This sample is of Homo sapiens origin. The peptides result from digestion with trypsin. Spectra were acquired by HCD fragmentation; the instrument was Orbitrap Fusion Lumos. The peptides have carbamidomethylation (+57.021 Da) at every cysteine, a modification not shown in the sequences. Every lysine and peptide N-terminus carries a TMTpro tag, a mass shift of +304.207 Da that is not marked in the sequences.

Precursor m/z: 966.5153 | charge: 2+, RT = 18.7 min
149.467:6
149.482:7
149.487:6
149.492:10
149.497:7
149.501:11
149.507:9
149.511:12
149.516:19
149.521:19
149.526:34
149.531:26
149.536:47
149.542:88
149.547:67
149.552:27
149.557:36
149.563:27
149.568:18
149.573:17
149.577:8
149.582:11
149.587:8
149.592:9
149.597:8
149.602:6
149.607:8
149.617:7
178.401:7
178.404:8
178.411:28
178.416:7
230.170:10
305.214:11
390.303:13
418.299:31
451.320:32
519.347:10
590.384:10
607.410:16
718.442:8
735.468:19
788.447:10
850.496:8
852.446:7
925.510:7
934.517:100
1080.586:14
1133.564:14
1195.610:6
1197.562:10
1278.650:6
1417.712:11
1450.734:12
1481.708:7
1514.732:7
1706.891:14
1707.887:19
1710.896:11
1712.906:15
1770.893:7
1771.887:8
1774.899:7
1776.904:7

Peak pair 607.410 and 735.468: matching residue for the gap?
With a residue mass of 128.059, glutamine (Q) matches the gap of 128.058.

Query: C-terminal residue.
The residue is lysine (K).

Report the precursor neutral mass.
Neutral mass = 2 × (m/z − 1.00728) = 1931.016 Da.

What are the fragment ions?
y(1) +K: 451.320
y(3) +GV: 607.410
y(4) +Q: 735.468
y(5) +D: 850.496
y(7) +TE: 1080.586
y(8) +D: 1195.610
y(11) +TAM(ox): 1514.732
b(1) +I: 418.299
b(2) +T: 519.347
b(3) +A: 590.384
b(5) +M(ox)D: 852.446
b(8) +TED: 1197.562
b(11) +QGV: 1481.708
y(4)-NH3: 718.442
y(9)-CH4SO: 1278.650
y(11)-CH4SO: 1450.734
b(5)-CH4SO: 788.447
b(8)-CH4SO: 1133.564
b(11)-CH4SO: 1417.712
a(1): 390.303
precursor-CH4SO++: 934.517
intact tag: 305.214

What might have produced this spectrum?
ITAM(ox)DTEDQGVK - confident, 99%

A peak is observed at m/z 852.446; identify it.
That's b(5) at m/z 852.446, in other words the first 5 residues (ITAMD), charge 1+.